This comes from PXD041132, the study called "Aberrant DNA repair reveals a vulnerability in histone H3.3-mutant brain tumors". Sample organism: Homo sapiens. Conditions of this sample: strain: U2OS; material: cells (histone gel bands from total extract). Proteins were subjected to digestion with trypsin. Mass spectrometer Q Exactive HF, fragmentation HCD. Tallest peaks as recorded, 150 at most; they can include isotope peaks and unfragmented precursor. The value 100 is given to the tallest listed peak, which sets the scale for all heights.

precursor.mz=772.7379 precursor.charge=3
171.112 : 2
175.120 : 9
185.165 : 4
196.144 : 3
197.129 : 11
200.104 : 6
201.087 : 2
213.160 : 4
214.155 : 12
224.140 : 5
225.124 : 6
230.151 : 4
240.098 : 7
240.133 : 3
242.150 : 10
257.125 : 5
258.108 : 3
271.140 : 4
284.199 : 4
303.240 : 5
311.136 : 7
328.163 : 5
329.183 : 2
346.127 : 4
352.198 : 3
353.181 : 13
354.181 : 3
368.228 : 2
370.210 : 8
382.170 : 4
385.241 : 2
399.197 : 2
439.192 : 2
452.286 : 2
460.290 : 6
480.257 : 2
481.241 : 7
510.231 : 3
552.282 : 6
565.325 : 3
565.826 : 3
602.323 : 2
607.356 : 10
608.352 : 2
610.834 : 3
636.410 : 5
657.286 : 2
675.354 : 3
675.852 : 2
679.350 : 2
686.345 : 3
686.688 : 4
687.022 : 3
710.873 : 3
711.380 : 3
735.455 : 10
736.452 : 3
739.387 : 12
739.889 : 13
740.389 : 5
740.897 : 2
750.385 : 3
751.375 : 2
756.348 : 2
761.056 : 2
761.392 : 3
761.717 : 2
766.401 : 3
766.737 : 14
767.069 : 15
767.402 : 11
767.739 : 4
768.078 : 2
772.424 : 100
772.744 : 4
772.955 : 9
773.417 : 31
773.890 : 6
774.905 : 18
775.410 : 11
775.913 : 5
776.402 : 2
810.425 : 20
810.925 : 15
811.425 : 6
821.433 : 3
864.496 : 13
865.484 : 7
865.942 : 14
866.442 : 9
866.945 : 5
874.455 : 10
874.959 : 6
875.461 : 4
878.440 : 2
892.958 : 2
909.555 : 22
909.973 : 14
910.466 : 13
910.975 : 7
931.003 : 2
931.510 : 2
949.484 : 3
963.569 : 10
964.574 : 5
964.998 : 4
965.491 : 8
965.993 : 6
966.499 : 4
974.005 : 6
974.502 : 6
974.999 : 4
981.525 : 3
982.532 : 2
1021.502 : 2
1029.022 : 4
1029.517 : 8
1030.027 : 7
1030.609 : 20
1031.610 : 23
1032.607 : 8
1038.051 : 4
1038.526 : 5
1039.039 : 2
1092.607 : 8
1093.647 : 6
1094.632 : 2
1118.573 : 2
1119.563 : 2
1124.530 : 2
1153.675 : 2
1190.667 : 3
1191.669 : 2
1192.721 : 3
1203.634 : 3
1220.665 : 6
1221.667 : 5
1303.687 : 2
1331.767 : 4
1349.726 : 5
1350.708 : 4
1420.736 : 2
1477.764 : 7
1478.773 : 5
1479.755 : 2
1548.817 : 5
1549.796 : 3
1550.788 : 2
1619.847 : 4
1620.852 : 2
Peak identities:
175.120: y(1) +R
460.290: y(3) +TK(prop)
607.356: y(4) +F
735.455: y(5) +K
368.228: y(5)++
864.496: y(6) +E
963.569: y(7) +V
1092.607: y(8) +E
1220.665: y(9) +Q
610.834: y(9)++
1349.726: y(10) +E
675.354: y(10)++
1420.736: y(11) +A
710.873: y(11)++
1477.764: y(12) +G
739.387: y(12)++
1548.817: y(13) +A
774.905: y(13)++
1619.847: y(14) +A
810.425: y(14)++
874.455: y(15)++ +Q
909.973: y(16)++ +A
974.005: y(17)++ +Q
242.150: b(2) +QL
370.210: b(3) +Q
1203.634: y(9)-NH3
602.323: y(9)-NH3++
766.401: y(13)-NH3++
865.942: y(15)-NH3++
964.998: y(17)-H2O++
965.491: y(17)-NH3++
1029.022: y(18)-H2O++
1029.517: y(18)-NH3++
224.140: b(2)-H2O
225.124: b(2)-NH3
352.198: b(3)-H2O
353.181: b(3)-NH3
480.257: b(4)-H2O
481.241: b(4)-NH3
552.282: b(5)-NH3
679.350: b(6)-H2O
750.385: b(7)-H2O
751.375: b(7)-NH3
821.433: b(8)-H2O
878.440: b(9)-H2O
949.484: b(10)-H2O
214.155: a(2)
766.737: parent-H2O+++
200.104: internal QA
201.087: internal AE
240.098: internal EQ-H2O
257.125: internal QQ
258.108: internal EQ
271.140: internal AQA
328.163: internal QQA
399.197: internal QAQA
354.181: b(3)-NH3 isotope
675.852: y(10)++ isotope
711.380: y(11)++ isotope
736.452: y(5) isotope
739.889: y(12)++ isotope
740.389: y(12)++ 2nd isotope
740.897: y(12)++ 3rd isotope
767.069: parent-H2O+++ isotope
767.402: parent-H2O+++ 2nd isotope
767.739: parent-H2O+++ 3rd isotope
775.410: y(13)++ isotope
775.913: y(13)++ 2nd isotope
810.925: y(14)++ isotope
811.425: y(14)++ 2nd isotope
866.442: y(15)-NH3++ isotope
866.945: y(15)-NH3++ 2nd isotope
874.959: y(15)++ isotope
875.461: y(15)++ 2nd isotope
964.574: y(7) isotope
965.993: y(17)-NH3++ isotope
966.499: y(17)-NH3++ 2nd isotope
974.502: y(17)++ isotope
974.999: y(17)++ 2nd isotope
1030.027: y(18)-NH3++ isotope
1221.667: y(9) isotope
1478.773: y(12) isotope
1620.852: y(14) isotope
Top candidate: QLQQAQAAGAEQEVEKFTK(prop)R
Match probability: 85%
Other possibilities: none of these - 15%
Monoisotopic mass: 2315.1870 Da
Explained intensity: 56%
Bond coverage: 17 of 19
Protein match: Flap endonuclease 1 (FEN1, P39748)
Position in protein: 110-129
Organism: Homo sapiens
Residues the ladder does not order: Q1-L2, T18-K19